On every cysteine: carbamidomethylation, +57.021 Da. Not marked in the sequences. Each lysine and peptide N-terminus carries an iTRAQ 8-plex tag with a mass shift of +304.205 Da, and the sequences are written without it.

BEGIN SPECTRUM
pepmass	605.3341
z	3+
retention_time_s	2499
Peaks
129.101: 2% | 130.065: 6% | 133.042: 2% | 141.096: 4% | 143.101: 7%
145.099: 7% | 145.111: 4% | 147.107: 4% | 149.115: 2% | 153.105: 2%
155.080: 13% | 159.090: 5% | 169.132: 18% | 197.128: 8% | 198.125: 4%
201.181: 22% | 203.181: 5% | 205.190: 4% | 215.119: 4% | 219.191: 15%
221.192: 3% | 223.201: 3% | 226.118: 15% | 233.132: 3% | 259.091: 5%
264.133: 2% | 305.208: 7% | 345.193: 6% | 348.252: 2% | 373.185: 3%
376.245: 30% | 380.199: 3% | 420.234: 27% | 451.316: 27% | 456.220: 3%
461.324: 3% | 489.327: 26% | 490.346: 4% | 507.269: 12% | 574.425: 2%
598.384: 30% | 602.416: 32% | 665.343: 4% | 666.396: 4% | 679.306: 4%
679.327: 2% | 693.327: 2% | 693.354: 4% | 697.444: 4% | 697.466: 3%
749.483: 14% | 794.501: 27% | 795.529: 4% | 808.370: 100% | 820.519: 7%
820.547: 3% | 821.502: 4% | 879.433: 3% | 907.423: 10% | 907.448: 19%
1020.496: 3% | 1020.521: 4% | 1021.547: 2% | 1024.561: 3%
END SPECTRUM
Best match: DSWDVLPVFK
Chance of being right: 99%
Could also be: nothing close
Modified residues: only the fixed ones | Formula: C72[13C]14H132N18[15N]2O22 | Precursor mass error: -23.7 ppm | Share of listed intensity explained: 48% | Bond coverage: 9 of 9 | Observed mass: 1812.980 Da | Order not shown by the fragments: none
Peak annotations: 451.316 -> y1, 598.384 -> y2, 697.444 -> y3, 794.501 -> y4, 420.234 -> b1, 507.269 -> b2, 693.354 -> b3, 808.370 -> b4, 907.448 -> b5, 1020.521 -> b6, 665.343 -> a3, 169.132 -> PV-CO internal, 197.128 -> PV internal, 159.090 -> imm(W), 305.208 -> tag ion

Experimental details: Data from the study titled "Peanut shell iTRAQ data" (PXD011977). The analysed material came from Arachis hypogaea. Experimental condition: run type: fraction series; material: shell; extract: high-pH reversed-phase peptide fraction; itraq channels: mixed treatment conditions. The digest was prepared with trypsin. For these measurements the instrument was TripleTOF 5600.